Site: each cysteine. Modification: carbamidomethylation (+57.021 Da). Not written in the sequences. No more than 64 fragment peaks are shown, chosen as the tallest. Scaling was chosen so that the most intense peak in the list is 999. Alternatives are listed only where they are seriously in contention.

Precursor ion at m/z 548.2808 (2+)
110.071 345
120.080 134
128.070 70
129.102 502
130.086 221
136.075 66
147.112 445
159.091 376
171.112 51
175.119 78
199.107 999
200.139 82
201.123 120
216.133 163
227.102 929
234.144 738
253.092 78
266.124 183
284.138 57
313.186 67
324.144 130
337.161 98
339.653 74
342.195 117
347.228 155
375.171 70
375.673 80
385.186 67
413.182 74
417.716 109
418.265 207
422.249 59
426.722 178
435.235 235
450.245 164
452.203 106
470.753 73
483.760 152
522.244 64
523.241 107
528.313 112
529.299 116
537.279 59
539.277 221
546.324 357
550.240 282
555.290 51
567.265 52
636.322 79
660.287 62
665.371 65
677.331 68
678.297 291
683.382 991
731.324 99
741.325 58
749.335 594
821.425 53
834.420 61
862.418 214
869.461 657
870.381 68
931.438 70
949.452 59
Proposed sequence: [Delta:H(2)C(2)]-EAWHQALSK (good, 85%)
Monoisotopic mass: 1094.5509 Da
Mass error: -3.5 ppm
Share of listed intensity explained: 89%
Observed mass: 1094.547 Da
Peak annotations: immonium H 110.071, a1 128.070, y1-18 129.102, y1-17 130.086, y1 147.112, immonium W 159.091, a2 199.107, y4-17^2 201.123, y2-18 216.133, b2 227.102, y2 234.144, int HQ 266.124, int QAL 313.186, int WH 324.144, int HQA 337.161, b5^2 339.653, y6^2 342.195, y3 347.228, b6^2 375.171, a3 385.186, b3 413.182, y4 418.265, y7-17^2 426.722, y7^2 435.235, int HQAL 450.245, int WHQ 452.203, y8^2 470.753, a4 522.244, int AWHQ 523.241, y5-18 528.313, y5-17 529.299, prec-18^2 539.277, y5 546.324, b4 550.240, b5-18 660.287, y6-18 665.371, b5 678.297, y6 683.382, b6-18 731.324, b6 749.335, a7 834.420, b7 862.418, y7 869.461, b8-18 931.438, b8 949.452

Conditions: Taxonomy: Flavobacterium johnsoniae UW101. Conditions of this sample: strain: UW101; extract: SDS-PAGE gel bands, trypsin digest. enzyme=trypsin. Measured on Orbitrap Fusion Lumos.